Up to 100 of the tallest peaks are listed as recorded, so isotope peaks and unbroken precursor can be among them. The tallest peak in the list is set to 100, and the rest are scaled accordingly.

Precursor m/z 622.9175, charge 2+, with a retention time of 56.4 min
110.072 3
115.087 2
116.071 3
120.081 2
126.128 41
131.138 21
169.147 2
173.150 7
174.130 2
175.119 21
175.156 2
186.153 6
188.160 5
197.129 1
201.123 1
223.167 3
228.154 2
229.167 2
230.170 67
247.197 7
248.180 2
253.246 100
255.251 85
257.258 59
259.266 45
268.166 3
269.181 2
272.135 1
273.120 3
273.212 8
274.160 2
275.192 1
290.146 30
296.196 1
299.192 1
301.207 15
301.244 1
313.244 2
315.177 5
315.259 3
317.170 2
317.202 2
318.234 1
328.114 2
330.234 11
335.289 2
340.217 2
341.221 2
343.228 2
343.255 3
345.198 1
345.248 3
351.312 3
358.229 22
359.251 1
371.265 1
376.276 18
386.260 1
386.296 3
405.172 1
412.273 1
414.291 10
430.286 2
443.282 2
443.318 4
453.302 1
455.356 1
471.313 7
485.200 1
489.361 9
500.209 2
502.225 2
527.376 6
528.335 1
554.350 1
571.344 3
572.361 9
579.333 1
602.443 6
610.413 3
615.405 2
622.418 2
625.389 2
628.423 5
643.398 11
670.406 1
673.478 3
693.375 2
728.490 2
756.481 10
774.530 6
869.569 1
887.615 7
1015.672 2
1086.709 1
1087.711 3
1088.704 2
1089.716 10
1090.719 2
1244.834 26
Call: [+229.1629]-QITALLK[+229.1629]
Confidence: 90%
Formula: C52[13C]8H107N11[15N]2O14 | Theoretical neutral mass: 1243.8270 Da | Error: -5.2 ppm | Cleavages seen: 6 of 6
Marked peaks: 376.28 y1 +K[+229.1629] | 489.36 y2 +L | 602.44 y3 +L | 673.48 y4 +A | 774.53 y5 +T | 887.62 y6 +I | 358.23 b1 +[+229.1629]-Q | 471.31 b2 +I | 572.36 b3 +T | 643.40 b4 +A | 756.48 b5 +L | 869.57 b6 +L | 359.25 y1-NH3 | 453.30 b2-H2O | 554.35 b3-H2O | 625.39 b4-H2O | 330.23 a1 | 443.32 a2 | 615.41 a4 | 728.49 a5 | 1244.83 prec | 230.17 cleaved tag | 126.13 tag reporter | 131.14 tag reporter

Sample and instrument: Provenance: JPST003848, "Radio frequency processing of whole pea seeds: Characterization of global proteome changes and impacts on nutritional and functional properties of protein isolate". In terms of species, the sample is from Lathyrus oleraceus subsp. oleraceus. The sample: material: seed protein isolate. The digest was prepared with trypsin. Instrument of acquisition: Q Exactive.